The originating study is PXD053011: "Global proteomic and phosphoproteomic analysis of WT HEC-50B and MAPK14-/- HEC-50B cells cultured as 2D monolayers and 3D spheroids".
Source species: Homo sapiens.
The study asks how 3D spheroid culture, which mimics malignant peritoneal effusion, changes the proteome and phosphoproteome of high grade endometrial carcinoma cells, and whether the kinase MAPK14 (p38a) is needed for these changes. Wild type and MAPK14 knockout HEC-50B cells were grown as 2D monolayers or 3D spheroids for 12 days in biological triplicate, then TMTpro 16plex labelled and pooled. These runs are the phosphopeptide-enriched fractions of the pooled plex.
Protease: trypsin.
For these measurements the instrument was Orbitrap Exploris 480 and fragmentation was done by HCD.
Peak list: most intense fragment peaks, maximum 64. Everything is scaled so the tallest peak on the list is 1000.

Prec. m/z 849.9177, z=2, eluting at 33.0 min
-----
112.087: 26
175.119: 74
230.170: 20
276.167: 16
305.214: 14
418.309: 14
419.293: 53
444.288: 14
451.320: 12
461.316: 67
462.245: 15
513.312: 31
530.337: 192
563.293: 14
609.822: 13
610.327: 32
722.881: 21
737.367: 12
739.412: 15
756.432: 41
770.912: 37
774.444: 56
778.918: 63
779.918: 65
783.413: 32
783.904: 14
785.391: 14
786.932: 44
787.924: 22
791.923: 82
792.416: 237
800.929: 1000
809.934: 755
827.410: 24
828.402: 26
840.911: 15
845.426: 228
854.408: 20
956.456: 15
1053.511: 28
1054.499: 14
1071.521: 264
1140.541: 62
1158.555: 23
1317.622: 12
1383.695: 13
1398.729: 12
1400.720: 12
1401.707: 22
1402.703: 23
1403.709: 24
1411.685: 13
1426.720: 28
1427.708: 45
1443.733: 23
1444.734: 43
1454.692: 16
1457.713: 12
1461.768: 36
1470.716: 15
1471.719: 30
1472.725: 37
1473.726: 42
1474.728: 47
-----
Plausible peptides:
1. [TMTpro]-RS[Phospho]PEPGQTWTR, 99%
Theoretical neutral mass: 1697.8211 Da; Mass error: -0.2 ppm; Share of listed intensity explained: 50%; Backbone bonds with an ion: 7 of 10; Source protein: Neuroblast differentiation-associated protein AHNAK (AHNAK, Q09666); Position in protein: 92-102; Taxon: Homo sapiens; Precursor neutral mass: 1697.821 Da; Peptide ends: one end was not made by the enzyme; Order not fixed by the main ion series: P3-E4, P5-Q7
Fragment annotation: 175.119 is y1, 276.167 is y2, 462.245 is y3, 563.293 is y4, 845.426 is y7, 1071.521 is y9, 461.316 is b1, 854.408 is b4, 827.410 is y7-H2O, 828.402 is y7-NH3, 956.456 is y8-H2O, 1053.511 is y9-H2O, 1054.499 is y9-NH3, 1140.541 is y10-H3PO4, 530.337 is b2-H3PO4, 756.432 is b4-H3PO4, 800.929 is prec-H3PO4++, 840.911 is prec-H2O++, 112.087 is immonium R-NH3, 305.214 is cleaved tag